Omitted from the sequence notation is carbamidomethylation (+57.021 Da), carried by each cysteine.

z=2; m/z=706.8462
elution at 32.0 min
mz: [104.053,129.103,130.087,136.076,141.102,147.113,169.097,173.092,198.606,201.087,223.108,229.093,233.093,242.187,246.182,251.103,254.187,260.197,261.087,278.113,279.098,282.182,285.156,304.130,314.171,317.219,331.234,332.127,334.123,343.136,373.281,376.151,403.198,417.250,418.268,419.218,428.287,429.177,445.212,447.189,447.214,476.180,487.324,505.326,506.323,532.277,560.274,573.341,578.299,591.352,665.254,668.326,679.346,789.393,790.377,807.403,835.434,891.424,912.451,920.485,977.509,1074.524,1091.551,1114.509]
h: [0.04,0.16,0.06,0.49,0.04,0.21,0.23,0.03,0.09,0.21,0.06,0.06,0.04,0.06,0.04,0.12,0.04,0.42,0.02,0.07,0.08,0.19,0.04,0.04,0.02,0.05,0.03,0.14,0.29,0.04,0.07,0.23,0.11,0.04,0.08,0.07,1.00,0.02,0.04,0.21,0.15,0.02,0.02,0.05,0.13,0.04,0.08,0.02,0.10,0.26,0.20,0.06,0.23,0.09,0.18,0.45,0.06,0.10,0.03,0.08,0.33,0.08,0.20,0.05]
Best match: ASYNGIQTCTAVK
Certainty: firm
Also possible: none close
PTMs: only the fixed ones
Error: +0.9 ppm
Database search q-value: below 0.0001
Source protein: Ion-translocating oxidoreductase complex subunit B (rnfB, A0AAE6IX08)
Position in protein: 115-127
Peak labels:
136.076,Y immonium
807.403,y(7)
977.509,y(9)
679.346,y(6)
147.113,y(1)
1091.551,y(10)
790.377,y(7)-NH3
129.103,y(1)-H2O
578.299,y(5)
789.393,y(7)-H2O
920.485,y(8)
1074.524,y(10)-NH3
418.268,y(4)
130.087,y(1)-NH3
317.219,y(3)
304.130,b(3)-H2O
246.182,y(2)
285.156,internal NGI
476.180,b(5)-NH3

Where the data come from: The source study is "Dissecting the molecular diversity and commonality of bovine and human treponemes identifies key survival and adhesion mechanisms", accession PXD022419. Experimental condition: organism: Treponema phagedenis; material: cell pellet. The sample was digested using trypsin. These spectra were measured on Q Exactive.